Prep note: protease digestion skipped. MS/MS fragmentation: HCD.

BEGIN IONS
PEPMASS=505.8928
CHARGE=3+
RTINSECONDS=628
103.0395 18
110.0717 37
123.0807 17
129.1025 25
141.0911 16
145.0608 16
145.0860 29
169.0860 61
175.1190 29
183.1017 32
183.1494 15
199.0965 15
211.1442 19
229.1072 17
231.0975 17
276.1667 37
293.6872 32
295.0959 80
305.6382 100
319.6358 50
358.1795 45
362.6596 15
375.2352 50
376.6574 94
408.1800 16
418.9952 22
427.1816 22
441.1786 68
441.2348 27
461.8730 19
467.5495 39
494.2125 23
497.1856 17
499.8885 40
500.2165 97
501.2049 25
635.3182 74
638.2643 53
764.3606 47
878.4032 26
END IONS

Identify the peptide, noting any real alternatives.
DNRDHNEEMVTR (confidence 99%)

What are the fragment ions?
[(500.2165, "prec-NH3+++"), (376.6574, "b6++"), (635.3182, "y5"), (441.1786, "b7++"), (638.2643, "b5"), (319.6358, "b5++"), (375.2352, "y3"), (764.3606, "y6"), (358.1795, "a3"), (499.8885, "prec-H2O+++"), (467.5495, "y11+++"), (110.0717, "imm H"), (276.1667, "y2"), (175.1190, "y1"), (878.4032, "y7"), (501.2049, "b4"), (497.1856, "b8-NH3++")]